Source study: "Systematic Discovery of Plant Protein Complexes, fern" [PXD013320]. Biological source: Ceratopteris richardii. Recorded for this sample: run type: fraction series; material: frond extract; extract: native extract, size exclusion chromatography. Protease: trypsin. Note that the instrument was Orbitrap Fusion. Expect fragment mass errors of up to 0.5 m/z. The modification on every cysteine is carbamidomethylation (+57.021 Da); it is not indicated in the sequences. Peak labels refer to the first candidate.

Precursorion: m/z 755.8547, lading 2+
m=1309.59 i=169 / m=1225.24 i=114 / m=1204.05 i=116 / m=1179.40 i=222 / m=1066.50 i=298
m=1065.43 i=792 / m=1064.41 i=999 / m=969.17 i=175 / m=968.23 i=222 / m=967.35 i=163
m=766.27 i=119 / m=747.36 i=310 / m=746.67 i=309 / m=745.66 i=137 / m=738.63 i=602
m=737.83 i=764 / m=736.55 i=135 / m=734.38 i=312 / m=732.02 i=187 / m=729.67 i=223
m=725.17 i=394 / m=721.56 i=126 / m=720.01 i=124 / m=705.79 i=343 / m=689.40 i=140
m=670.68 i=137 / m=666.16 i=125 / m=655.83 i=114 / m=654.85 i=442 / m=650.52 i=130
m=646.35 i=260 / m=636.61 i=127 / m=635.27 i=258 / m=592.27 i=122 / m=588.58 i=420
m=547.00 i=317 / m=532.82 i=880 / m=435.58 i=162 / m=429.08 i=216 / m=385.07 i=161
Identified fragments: y10+ 1064.41 | y10++ 532.82 | y10+ iso1 1065.43 | y12++ 654.85 | y13++ 705.79 | p-H2O++ 746.67 | b4-H2O+ 429.08 | y9+ 967.35 | y8++ 435.58
Shortlist:
1. TTDEPPHVEGDSVK [highly likely]
Theoretical neutral mass: 1509.6947 Da | Mass error: +0.1 ppm | Cleavages seen: 5 of 13 | Protein's organism: Ceratopteris richardii